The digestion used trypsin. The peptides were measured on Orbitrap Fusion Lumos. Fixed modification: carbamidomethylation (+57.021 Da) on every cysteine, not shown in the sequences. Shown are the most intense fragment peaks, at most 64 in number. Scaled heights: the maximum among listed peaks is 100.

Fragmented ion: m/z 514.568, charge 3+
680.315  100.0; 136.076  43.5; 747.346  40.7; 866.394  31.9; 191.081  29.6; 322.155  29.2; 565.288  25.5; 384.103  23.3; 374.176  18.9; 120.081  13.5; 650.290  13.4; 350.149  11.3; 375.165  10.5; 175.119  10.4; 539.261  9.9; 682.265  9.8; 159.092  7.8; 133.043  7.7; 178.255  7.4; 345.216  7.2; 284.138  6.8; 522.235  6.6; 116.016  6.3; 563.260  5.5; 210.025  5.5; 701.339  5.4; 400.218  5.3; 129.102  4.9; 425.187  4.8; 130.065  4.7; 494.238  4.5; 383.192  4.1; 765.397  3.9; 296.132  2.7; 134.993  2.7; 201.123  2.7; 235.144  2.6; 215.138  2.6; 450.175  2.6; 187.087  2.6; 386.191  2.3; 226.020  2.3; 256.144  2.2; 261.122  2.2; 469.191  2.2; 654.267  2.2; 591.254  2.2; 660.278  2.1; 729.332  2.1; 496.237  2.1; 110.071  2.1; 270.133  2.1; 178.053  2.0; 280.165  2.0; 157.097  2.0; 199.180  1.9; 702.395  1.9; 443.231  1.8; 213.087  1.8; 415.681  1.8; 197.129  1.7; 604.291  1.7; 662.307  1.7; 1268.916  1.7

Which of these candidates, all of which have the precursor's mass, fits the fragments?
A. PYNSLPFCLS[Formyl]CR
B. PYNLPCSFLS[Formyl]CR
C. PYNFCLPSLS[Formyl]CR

Option: C; peptide: PYNFCLPSLS[Formyl]CR. A count of matched b and y ions gives 5 for A, 5 for B and 10 for C.

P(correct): 0.90
Peak identities: 136.076 imm. Y, 747.346 y6, 374.176 y6 2+, 120.081 imm. F, 650.290 y5, 375.165 b3, 175.119 y1, 682.265 b5, 133.043 imm. C(cam), 522.235 b4, 563.260 y4, 494.238 a4, 450.175 y3, 261.122 b2, 654.267 a5, 729.332 y6-H2O